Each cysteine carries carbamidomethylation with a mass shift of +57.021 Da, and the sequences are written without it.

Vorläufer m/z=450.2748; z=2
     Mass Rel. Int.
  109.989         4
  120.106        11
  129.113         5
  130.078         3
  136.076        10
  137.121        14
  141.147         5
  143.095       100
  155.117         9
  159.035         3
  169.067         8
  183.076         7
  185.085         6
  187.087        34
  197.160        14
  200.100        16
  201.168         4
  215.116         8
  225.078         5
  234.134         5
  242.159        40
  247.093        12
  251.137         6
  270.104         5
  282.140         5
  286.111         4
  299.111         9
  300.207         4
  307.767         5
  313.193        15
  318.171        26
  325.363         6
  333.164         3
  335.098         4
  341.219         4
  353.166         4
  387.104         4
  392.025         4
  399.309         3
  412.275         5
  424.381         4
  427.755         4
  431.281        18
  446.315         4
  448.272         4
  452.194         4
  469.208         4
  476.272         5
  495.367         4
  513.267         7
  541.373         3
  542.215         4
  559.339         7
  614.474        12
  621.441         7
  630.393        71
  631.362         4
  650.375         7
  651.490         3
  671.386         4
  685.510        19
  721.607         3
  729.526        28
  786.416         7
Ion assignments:
y3 431.281
y5 559.339
b2 242.159
b3 341.219
Imm-Y 136.076
Peptide call: IQVAGIYK(+8.01) (30%)
Neutral mass: 898.535 Da

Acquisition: The sample originates from Homo sapiens. The protein sample was treated with trypsin for digestion. Note that the data were acquired on Orbitrap Ascend with HCD fragmentation.